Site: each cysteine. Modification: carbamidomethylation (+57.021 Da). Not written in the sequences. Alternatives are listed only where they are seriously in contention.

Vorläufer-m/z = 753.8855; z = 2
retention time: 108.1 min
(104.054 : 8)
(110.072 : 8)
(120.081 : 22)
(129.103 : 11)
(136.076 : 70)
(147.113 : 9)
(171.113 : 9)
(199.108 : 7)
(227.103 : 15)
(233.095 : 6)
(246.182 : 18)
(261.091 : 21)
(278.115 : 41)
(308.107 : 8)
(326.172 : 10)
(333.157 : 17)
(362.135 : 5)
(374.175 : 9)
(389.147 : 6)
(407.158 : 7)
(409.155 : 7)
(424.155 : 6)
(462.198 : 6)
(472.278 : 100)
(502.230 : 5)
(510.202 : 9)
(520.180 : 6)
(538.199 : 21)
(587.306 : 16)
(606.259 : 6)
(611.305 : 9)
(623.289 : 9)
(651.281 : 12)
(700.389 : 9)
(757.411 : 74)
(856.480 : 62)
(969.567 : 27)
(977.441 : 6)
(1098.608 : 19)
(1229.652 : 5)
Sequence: GGYMEIVGLDPEVK (prob. 0.99)
Modified residues: none; Theoretical neutral mass: 1505.7436 Da; Precursor mass error: +8.5 ppm; Intensity explained: 85%; Bonds covered: 10 of 13; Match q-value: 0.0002; Protein: alanine transaminase (NEMVEDRAFT_v1g236165, A7T0S1); Residues: 323-336; Observed mass: 1505.756 Da; Stretches of unproven order: G1-Y3, P11-E12
Fragment matches:
- 104.054: imm M
- 129.103: y1-H2O
- 136.076: imm Y
- 147.113: y1
- 171.113: GL internal
- 199.108: PE-CO internal
- 227.103: PE internal
- 233.095: ME-CO internal
- 246.182: y2
- 261.091: ME internal
- 278.115: b3
- 326.172: LDP internal
- 374.175: MEI internal
- 409.155: b4
- 424.155: YME internal
- 472.278: y4
- 510.202: a5
- 538.199: b5
- 587.306: y5
- 623.289: a6
- 651.281: b6
- 700.389: y6
- 757.411: y7
- 856.480: y8
- 969.567: y9
- 1098.608: y10
- 1229.652: y11

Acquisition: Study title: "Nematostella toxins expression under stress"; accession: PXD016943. The biological material was derived from Nematostella vectensis. Enzyme: trypsin. Precursors were fragmented using HCD; instrument: Q Exactive.